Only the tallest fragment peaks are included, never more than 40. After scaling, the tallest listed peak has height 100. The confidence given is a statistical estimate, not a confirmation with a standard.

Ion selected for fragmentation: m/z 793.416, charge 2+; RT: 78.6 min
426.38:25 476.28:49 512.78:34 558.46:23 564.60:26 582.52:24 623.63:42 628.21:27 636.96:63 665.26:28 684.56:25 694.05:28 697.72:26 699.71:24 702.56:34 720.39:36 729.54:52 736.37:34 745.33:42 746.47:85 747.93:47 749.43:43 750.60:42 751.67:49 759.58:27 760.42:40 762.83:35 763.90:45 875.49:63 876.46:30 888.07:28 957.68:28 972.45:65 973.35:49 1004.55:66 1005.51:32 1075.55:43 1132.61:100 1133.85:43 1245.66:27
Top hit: GLGLLGAEEGNVAETR (highly likely, 90%)
Calculated monoisotopic mass: 1584.8107 Da
Observed mass: 1584.817 Da
What each peak is:
  1132.61 y11
  746.47 y7
  1004.55 y9
  875.49 y8
  476.28 y4
  1075.55 y10
  623.63 y12++
  1005.51 y9 13C
  876.46 y8 13C
  1245.66 y12
  426.38 a5
  582.52 b7

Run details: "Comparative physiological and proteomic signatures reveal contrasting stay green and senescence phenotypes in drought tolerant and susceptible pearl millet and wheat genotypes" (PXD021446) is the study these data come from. Organisms in this study: Triticum aestivum and [Pennisetum] glaucum subsp. monodii. The sample: extract: total protein, SDS-PAGE pre-fractionated, in-gel tryptic digest. The protein sample was treated with trypsin for digestion. Instrument used: LTQ Orbitrap Elite. Fragmentation used: CID. Fragment tolerance: 0.5 m/z.